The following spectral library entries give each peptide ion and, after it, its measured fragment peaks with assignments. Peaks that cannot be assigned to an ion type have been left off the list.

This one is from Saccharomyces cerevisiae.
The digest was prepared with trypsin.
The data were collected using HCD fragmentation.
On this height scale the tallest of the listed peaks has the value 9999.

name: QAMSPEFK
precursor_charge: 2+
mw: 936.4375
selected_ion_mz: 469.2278
mz: [101.072, 102.056, 104.053, 120.081, 129.103, 130.087, 147.113, 172.109, 182.094, 276.171, 294.183, 400.169, 460.225, 520.278, 607.310, 626.265, 738.355]
y: [2067, 1428, 6749, 7904, 9999, 6462, 7395, 1528, 2371, 967, 6944, 1412, 2477, 5279, 4340, 3298, 1457]
ion: ["a1", "immonium E", "immonium M", "immonium F", "y1-18", "y1-17", "y1", "a2", "b2-18", "y2-18", "y2", "b4-18", "parent-18^2", "y4", "y5", "b6-18", "y6"]
How sure: 0.99

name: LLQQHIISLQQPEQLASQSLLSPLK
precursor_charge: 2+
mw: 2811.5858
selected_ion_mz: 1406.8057
mz: [357.252, 444.285, 592.364, 620.358, 705.446, 733.437, 757.493, 846.531, 885.535, 915.540, 972.575, 1028.647, 1043.621, 1046.620, 1174.702, 1302.762, 1398.296, 1510.848, 1638.895, 1967.106]
y: [5548, 4417, 3218, 7053, 1757, 9999, 1728, 8853, 1671, 1904, 2177, 2844, 1557, 1666, 2927, 6553, 3281, 7208, 1707, 2704]
ion: ["y3", "y4", "a5", "b5", "a6", "b6", "y7", "b7", "y8", "b8-18", "y9", "b9-18", "y10", "b9", "b10", "b11", "parent-17^2", "y14", "y15", "y18"]
How sure: 0.99